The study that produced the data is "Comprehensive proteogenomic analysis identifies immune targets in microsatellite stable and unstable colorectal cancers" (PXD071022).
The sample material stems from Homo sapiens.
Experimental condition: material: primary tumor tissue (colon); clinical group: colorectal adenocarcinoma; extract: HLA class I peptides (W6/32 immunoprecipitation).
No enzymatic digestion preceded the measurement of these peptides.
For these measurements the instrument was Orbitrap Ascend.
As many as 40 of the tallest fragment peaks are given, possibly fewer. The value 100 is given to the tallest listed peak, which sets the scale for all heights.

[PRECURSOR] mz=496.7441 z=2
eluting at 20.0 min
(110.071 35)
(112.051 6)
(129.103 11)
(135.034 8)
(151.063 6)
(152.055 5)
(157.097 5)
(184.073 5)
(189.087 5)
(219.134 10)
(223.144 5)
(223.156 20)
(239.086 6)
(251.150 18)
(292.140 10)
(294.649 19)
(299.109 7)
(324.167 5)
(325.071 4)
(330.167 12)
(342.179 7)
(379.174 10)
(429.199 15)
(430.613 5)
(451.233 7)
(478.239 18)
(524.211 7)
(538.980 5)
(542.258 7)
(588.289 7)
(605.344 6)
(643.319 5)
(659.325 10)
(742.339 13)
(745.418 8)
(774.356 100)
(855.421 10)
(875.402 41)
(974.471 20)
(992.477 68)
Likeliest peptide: HLAEHADTV (prob. 0.99)
Calculated monoisotopic mass: 991.4723 Da
Error: +1.3 ppm
Backbone bonds with an ion: 7 of 8
Protein match: Gamma-tubulin complex component 2 (TUBGCP2, Q9BSJ2)
Species: Homo sapiens
Assigned peaks:
(110.071 35) "imm. H"
(112.051 6) "?"
(129.103 11) "?"
(135.034 8) "?"
(151.063 6) "?"
(152.055 5) "?"
(157.097 5) "?"
(184.073 5) "?"
(189.087 5) "?"
(219.134 10) "y2"
(223.144 5) "?"
(223.156 20) "a2"
(239.086 6) "?"
(251.150 18) "b2"
(292.140 10) "?"
(294.649 19) "b5 2+"
(299.109 7) "?"
(324.167 5) "?"
(325.071 4) "?"
(330.167 12) "b6 2+"
(342.179 7) "?"
(379.174 10) "?"
(429.199 15) "b8-H2O 2+"
(430.613 5) "?"
(451.233 7) "b4"
(478.239 18) "?"
(524.211 7) "?"
(538.980 5) "?"
(542.258 7) "y5"
(588.289 7) "b5"
(605.344 6) "?"
(643.319 5) "?"
(659.325 10) "b6"
(742.339 13) "y7"
(745.418 8) "?"
(774.356 100) "b7"
(855.421 10) "y8"
(875.402 41) "b8"
(974.471 20) "?"
(992.477 68) "prec"